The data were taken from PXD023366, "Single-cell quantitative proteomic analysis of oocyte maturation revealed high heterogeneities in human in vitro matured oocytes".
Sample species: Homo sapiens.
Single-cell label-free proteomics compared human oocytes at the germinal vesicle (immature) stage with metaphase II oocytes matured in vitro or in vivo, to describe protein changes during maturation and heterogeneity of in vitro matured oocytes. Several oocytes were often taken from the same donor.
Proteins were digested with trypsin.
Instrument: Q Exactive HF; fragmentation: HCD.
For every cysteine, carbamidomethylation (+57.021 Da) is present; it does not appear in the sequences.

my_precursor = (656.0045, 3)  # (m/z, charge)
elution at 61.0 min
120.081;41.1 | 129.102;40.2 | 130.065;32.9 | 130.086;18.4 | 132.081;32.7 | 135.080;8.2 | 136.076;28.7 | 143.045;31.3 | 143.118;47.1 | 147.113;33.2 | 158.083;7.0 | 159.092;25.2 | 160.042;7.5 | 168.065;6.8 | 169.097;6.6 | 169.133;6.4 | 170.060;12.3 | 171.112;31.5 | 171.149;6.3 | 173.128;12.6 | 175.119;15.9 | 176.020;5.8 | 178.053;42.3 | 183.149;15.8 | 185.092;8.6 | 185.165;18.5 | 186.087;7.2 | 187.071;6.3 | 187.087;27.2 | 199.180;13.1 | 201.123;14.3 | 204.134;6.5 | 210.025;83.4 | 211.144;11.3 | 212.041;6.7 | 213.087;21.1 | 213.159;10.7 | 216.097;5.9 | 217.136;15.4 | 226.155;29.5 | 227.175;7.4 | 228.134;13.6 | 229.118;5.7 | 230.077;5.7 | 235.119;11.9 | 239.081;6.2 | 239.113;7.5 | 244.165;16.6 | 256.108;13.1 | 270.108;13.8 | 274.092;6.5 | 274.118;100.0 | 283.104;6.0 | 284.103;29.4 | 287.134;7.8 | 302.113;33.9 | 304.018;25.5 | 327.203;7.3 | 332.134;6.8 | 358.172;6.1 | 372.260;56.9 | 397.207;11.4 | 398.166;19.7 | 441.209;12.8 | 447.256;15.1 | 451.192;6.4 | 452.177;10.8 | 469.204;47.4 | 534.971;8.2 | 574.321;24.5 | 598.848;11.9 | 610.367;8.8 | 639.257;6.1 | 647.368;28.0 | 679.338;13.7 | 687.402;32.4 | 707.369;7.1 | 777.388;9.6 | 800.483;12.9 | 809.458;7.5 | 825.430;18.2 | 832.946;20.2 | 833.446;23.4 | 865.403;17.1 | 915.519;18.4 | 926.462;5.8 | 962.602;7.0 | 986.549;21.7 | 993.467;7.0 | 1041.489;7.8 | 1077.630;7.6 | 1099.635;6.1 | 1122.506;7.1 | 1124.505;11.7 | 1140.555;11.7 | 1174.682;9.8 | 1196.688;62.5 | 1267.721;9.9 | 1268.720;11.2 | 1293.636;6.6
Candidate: DWPDGQAPIADILSDPKK
Match confidence: 99%
Error: +3.7 ppm | Matched intensity: 39% | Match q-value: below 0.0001 | Protein match: NACHT, LRR and PYD domains-containing protein 11 (NLRP11, P59045) | Residues whose order the peaks leave open: D1-W2, P3-Q6, S14-D15, P16-K17
Peak assignments:
129.102 y1-H2O
130.086 y1-NH3
147.113 y1
159.092 immonium W
270.108 int. PDG
274.118 a2
284.103 b2-H2O
302.113 b2
372.260 y3
397.207 int. PIAD
398.166 int. PDGQ
469.204 int. PDGQA
574.321 y5
598.848 y11++
687.402 y6
800.483 y7
832.946 y16++
833.446 y16++ isotope
915.519 y8
986.549 y9
1099.635 y10
1196.688 y11
1267.721 y12
1268.720 y12 isotope